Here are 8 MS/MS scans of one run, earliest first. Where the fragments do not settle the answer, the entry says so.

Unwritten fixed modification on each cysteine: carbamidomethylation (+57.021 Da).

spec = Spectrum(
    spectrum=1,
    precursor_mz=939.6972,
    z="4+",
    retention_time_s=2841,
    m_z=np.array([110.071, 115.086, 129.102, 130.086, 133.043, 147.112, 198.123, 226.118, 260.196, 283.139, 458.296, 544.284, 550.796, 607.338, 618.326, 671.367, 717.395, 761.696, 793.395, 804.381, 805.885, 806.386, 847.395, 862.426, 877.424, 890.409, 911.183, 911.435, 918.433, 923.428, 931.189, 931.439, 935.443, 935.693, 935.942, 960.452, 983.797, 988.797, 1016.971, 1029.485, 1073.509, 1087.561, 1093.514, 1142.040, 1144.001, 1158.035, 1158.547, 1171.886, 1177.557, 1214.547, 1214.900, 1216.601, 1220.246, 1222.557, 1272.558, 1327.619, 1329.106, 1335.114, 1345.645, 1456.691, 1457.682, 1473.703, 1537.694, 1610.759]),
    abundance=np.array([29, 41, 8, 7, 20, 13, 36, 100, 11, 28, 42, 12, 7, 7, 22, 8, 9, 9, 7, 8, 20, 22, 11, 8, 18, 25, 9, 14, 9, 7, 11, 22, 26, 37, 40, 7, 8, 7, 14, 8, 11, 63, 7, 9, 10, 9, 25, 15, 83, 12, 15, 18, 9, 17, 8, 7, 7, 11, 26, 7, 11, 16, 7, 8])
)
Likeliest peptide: PQGPQQ(deam)RPPLLQQCCNELHQEEPLCVCPTLK, uncertain, 50% or PQGPQ(deam)QRPPLLQQCCNELHQEEPLCVCPTLK, uncertain, 50%
These differ only in where the modification sits.
Peak annotations (top candidate): H immonium 110.071, y1-H2O 129.102, y1-NH3 130.086, C(cam) immonium 133.043, y1 147.112, a2 198.123, b2 226.118, y2 260.196, b3 283.139, y4 458.296, y9++ 544.284, b10++ 550.796, b11++ 607.338, y5 618.326, b12++ 671.367, y6 717.395, b19+++ 761.696, b7 793.395, b20+++ 804.381, y13++ 805.885, y13++ isotope 806.386, b21+++ 847.395, y14++ 862.426, y7 877.424, b22+++ 890.409, y15-NH3++ 918.433, p-NH3++++ 935.443, p-NH3++++ isotope 935.693, p-NH3++++ 2nd isotope 935.942, b24+++ 960.452, b17++ 1016.971, b18++ 1073.509, y9 1087.561, b19++ 1142.040, y18++ 1144.001, y28+++ 1158.547, y29+++ 1177.557, y10 1216.601, y30+++ 1220.246, b22++ 1335.114, y11 1345.645, y12 1473.703, y13 1610.759

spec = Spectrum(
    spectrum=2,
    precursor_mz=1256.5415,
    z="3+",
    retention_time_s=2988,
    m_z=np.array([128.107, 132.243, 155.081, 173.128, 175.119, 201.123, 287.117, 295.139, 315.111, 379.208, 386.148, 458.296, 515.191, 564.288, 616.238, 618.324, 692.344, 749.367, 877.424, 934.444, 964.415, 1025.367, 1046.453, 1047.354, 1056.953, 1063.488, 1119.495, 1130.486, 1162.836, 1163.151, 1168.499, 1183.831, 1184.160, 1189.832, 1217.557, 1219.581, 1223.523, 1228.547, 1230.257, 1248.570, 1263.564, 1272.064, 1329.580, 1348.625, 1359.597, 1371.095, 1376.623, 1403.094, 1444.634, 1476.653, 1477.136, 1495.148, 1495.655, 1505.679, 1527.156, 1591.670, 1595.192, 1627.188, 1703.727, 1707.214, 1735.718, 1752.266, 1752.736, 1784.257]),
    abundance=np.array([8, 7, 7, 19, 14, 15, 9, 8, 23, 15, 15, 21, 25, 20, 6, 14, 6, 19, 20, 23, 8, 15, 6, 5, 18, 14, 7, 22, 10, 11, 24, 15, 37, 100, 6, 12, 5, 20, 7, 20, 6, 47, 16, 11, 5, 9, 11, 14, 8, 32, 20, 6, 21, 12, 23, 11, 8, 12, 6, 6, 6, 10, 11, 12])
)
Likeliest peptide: VTPGCAETFM(ox)DSPVFGQGQSQEQGQEGQGQGQGFR with a sodium ion in place of a proton (+21.982 Da); the site is not settled, probable, 90%
Peak annotations: internal-PG 155.081, a2 173.128, y1 175.119, b2 201.123, internal-PGC 315.111, y3 379.208, internal-PGCA 386.148, internal-PGCAE 515.191, y5 564.288, internal-PGCAET 616.238, y6 692.344, y7 749.367, y8 877.424, y9 934.444, y18++ 964.415, y10-NH3 1046.453, y20++ 1056.953, y10 1063.488, y21++ 1130.486, y33+++ 1189.832, y23++ 1228.547, y12 1248.570, y24++ 1272.064, y25++ 1329.580, y13-NH3 1359.597, y26-CH4SO++ 1371.095, y13 1376.623, y26++ 1403.094, b14-CH4SO 1444.634, y28-CH4SO++ 1495.148, y28-CH4SO++ isotope 1495.655, y28++ 1527.156, y29++ 1591.670, y30-CH4SO++ 1595.192, y30++ 1627.188, y32-CH4SO++ 1703.727, y31++ 1707.214, y32++ 1735.718, y33++ 1784.257

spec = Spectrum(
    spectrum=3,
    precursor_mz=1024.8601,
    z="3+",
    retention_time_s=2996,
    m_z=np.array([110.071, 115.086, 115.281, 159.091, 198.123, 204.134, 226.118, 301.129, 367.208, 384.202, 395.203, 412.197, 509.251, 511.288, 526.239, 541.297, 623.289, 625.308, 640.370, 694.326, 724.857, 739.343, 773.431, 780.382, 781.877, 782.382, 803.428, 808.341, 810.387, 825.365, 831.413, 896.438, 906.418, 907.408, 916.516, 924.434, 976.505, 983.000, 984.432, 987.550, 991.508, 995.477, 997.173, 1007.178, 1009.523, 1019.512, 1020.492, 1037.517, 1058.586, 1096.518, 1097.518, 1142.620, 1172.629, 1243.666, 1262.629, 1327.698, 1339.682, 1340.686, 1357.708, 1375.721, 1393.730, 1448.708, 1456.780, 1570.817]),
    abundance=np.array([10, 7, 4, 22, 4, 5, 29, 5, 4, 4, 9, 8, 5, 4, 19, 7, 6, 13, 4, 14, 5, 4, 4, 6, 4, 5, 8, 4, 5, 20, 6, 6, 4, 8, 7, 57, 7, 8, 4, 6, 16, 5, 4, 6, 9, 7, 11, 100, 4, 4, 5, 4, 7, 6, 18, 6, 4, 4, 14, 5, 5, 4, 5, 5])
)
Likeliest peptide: no peptide assigned

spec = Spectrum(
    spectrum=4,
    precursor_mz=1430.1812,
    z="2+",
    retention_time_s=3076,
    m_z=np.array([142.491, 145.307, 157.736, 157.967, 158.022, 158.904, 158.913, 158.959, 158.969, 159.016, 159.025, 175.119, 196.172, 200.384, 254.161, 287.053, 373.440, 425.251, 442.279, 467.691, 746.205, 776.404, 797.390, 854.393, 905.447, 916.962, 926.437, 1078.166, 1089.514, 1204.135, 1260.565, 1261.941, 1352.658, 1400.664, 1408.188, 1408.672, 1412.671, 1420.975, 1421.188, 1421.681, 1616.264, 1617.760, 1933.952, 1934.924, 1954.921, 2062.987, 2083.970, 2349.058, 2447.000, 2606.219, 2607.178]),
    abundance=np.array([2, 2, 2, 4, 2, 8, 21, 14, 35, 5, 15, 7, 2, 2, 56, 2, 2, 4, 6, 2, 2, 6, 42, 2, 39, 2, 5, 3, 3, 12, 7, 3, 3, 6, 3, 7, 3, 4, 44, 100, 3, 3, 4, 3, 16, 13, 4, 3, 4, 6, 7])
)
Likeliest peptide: RPGAQATDEYGNPIQQLDEYGNPIGR, probable, 90%
Formula: C122H187N37O43
Calculated monoisotopic mass: 2858.3583 Da
Explained intensity: 65%
Cleavages seen: 8 of 25
Peak annotations: y1 175.119, b2 254.161, y4-NH3 425.251, y4 442.279, y7 776.404, b8 797.390, y8 905.447, b9 926.437, b12 1260.565, p-H2O++ 1421.188, p-NH3++ 1421.681, y17 1933.952, b18 1954.921, y18 2062.987, b19 2083.970, y24 2606.219

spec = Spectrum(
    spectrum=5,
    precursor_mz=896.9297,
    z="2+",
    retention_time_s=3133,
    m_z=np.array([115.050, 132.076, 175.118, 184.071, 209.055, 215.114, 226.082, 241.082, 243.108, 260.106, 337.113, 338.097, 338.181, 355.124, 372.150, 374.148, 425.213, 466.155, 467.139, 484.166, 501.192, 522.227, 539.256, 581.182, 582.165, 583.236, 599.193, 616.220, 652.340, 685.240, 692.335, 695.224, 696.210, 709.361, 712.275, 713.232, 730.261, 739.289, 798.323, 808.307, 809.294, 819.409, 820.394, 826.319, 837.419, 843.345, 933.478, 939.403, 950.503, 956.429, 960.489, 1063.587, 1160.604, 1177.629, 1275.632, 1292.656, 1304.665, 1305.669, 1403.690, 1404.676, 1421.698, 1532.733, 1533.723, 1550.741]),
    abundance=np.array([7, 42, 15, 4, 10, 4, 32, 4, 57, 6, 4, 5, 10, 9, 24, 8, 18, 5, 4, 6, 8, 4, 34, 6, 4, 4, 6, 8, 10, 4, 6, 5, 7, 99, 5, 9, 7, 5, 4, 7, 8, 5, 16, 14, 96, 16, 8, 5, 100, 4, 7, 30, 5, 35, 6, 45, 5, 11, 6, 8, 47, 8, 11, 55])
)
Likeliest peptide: NQEEDNLLQGLNSYR, secure, 99%
Formula: C74H117N23O29
Calculated monoisotopic mass: 1791.8388 Da
Explained intensity: 83%
Cleavages seen: 13 of 14
Peak annotations: y1 175.118, a2 215.114, b2-NH3 226.082, b2 243.108, y2 338.181, b3-NH3 355.124, b3 372.150, y3 425.213, b4-NH3 484.166, b4 501.192, y4-NH3 522.227, y4 539.256, b5-NH3 599.193, b5 616.220, y5 652.340, y6-NH3 692.335, y6 709.361, b6-NH3 713.232, b6 730.261, y7-H2O 819.409, y7-NH3 820.394, b7-NH3 826.319, y7 837.419, b7 843.345, y8-NH3 933.478, b8-NH3 939.403, y8 950.503, b8 956.429, y9 1063.587, y10-NH3 1160.604, y10 1177.629, y11-NH3 1275.632, y11 1292.656, y12-H2O 1403.690, y12-NH3 1404.676, y12 1421.698, y13-H2O 1532.733, y13-NH3 1533.723, y13 1550.741

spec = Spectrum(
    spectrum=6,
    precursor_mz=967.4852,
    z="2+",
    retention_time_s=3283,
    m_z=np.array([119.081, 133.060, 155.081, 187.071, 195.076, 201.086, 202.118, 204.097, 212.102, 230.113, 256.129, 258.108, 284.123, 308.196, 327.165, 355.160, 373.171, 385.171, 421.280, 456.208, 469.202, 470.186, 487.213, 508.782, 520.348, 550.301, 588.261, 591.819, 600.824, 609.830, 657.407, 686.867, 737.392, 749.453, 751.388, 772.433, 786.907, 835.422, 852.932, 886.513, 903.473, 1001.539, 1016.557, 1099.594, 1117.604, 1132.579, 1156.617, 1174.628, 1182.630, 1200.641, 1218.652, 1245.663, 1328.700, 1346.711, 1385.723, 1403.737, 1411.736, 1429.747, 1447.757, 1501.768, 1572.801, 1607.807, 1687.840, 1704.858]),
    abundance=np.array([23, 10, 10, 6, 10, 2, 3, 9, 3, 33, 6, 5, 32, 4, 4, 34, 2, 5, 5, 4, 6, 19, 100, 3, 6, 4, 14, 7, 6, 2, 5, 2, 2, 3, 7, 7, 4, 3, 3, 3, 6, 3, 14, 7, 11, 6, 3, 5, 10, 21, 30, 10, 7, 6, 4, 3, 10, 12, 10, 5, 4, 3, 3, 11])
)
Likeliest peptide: TQPPLIVHDMLTTPGEAN, secure, 99%
Formula: C84H136N22O28S
Calculated monoisotopic mass: 1932.9615 Da
Explained intensity: 64%
Cleavages seen: 11 of 17
Peak annotations: y1 133.060, internal-PG 155.081, y2-NH3 187.071, internal-EA 201.086, a2 202.118, y2 204.097, b2-H2O 212.102, b2 230.113, internal-TPG 256.129, internal-GEA 258.108, internal-PGE 284.123, internal-PPL 308.196, b3 327.165, internal-PGEA 355.160, internal-TPGE 385.171, internal-PPLI 421.280, y5-H2O 469.202, y5-NH3 470.186, y5 487.213, internal-PPLIV 520.348, y6 588.261, internal-PPLIVH 657.407, b7 749.453, y16++ 852.932, b8 886.513, b9 1001.539, b10 1132.579, b11 1245.663, b12-H2O 1328.700, b12 1346.711, b13-H2O 1429.747, b13 1447.757, y15 1607.807, y16-NH3 1687.840, y16 1704.858

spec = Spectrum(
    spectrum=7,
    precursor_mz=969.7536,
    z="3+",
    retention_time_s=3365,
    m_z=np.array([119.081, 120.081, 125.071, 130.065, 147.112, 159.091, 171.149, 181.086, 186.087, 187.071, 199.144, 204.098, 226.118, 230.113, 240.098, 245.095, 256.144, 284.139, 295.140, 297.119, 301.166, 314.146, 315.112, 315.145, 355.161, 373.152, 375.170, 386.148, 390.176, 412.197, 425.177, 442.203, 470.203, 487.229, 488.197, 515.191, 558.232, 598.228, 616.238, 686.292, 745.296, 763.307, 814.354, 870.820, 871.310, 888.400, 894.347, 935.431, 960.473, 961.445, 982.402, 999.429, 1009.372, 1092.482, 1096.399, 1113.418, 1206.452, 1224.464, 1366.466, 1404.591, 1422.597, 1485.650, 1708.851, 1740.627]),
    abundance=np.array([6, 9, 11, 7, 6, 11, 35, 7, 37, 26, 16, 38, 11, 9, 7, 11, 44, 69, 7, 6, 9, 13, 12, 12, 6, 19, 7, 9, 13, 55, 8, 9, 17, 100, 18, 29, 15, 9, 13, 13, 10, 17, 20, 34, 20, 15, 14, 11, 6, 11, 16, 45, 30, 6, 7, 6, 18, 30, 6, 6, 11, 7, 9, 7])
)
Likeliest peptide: VVPGCAETFMDSQPM(ox)QGQQQGQPWQG, favoured, 80% or VVPGCAETFMDSQP(ox)MQGQQQGQPWQG, outside chance, 5%
These differ only in where the modification sits.
Peak annotations (top candidate): F immonium 120.081, W immonium 159.091, a2 171.149, y2-H2O 186.087, y2-NH3 187.071, b2 199.144, y2 204.098, internal-QGQ 314.146, internal-PGC 315.112, y3-NH3 373.152, internal-PGCA 386.148, y3 390.176, internal-QPW 412.197, internal-QGQQ 442.203, y4-NH3 470.203, y4 487.229, internal-PGCAE 515.191, internal-PM(ox)QGQ 558.232, internal-PGCAET 616.238, internal-PM(ox)QGQQ 686.292, b9 961.445, b10 1092.482, b13-H2O 1404.591, b13 1422.597, y13 1485.650

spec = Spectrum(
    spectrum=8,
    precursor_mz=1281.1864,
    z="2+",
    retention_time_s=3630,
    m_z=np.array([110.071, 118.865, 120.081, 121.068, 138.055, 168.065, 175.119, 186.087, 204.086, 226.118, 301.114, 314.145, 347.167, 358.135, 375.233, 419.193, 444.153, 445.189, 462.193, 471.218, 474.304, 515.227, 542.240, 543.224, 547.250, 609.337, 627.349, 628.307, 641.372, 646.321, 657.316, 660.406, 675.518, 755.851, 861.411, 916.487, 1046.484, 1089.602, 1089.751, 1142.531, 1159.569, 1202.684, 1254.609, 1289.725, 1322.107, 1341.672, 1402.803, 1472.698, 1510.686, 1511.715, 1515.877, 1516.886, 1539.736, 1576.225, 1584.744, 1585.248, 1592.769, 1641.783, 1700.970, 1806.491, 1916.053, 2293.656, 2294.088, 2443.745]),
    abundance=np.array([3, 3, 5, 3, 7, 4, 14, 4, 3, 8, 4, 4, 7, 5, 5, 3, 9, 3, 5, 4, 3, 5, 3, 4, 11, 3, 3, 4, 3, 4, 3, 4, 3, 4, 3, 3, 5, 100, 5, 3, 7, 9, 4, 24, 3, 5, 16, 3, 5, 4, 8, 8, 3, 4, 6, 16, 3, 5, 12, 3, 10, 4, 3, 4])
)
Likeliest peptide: VFDGQVSQGQLLSIPQGFSVVK(lac)R, favoured, 75%
Peak annotations: F immonium 120.081, y1 175.119, internal-GQ 186.087, internal-PQ 226.118, internal-DGQ 301.114, internal-QGQ 314.145, y2 375.233, b4 419.193, y3 474.304, b5 547.250, b6-H2O 628.307, b6 646.321, y5 660.406, b8 861.411, b10 1046.484, y9 1089.602, b11-NH3 1142.531, b11 1159.569, y10 1202.684, y11 1289.725, b13-H2O 1341.672, y12 1402.803, y13 1515.877, y13 isotope 1516.886, y15 1700.970, y17 1916.053

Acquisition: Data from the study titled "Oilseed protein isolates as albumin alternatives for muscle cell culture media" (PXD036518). Alkaline extraction (pH 12.5), acid precipitation (pH 4.5), resolubilization at pH 7.2, 3 kDa ultrafiltration; DTT/IAA, S-trap trypsin digestion; nanoLC C18 100-min gradient, Orbitrap Exploris 480 DDA. Sample details: organism: Brassica napus; material: rapeseed protein isolate; extract: alkaline extraction, acid precipitation, soluble at pH 7.2, ultrafiltration 3 kDa. The protein sample was treated with trypsin for digestion. Instrument and fragmentation method: Orbitrap Exploris 480, HCD.